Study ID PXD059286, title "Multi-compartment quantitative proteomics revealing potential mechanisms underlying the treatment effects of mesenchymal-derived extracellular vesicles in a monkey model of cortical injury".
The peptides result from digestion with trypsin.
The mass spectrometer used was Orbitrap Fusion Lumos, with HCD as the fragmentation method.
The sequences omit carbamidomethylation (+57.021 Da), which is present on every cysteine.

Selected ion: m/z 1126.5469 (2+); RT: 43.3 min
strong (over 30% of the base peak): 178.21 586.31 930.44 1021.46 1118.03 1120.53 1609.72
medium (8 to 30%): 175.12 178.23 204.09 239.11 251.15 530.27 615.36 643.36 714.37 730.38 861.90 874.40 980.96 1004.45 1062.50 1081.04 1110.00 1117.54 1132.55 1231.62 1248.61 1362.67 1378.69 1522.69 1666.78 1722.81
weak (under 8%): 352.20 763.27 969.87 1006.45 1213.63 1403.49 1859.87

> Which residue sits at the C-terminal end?
Residue: arginine (R).

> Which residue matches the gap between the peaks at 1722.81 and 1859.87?
For a gap of 137.06, the match is histidine (H), with residue mass 137.06.

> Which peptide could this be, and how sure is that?
KYTHLSCNKVFCQPWQR (confident, 99%)

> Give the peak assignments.
175.12 y1, 586.31 y4, 714.37 y5, 874.40 y6, 1021.46 y7, 1120.53 y8, 1248.61 y9, 1362.67 y10, 1522.69 y11, 1609.72 y12, 1722.81 y13, 861.90 y13^2+, 1859.87 y14, 930.44 y14^2+, 980.96 y15^2+, 1062.50 y16^2+, 530.27 b4, 643.36 b5, 730.38 b6, 1004.45 b8, 1132.55 b9, 1231.62 b10, 1378.69 b11, 1666.78 b13, 1213.63 b10-18, 615.36 a5, 1117.54 precursor-18^2+, 1118.03 precursor-17^2+, 239.11 int TH, 251.15 int HL, 352.20 int THL

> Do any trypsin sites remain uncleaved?
2, C-terminal to K1 and K9.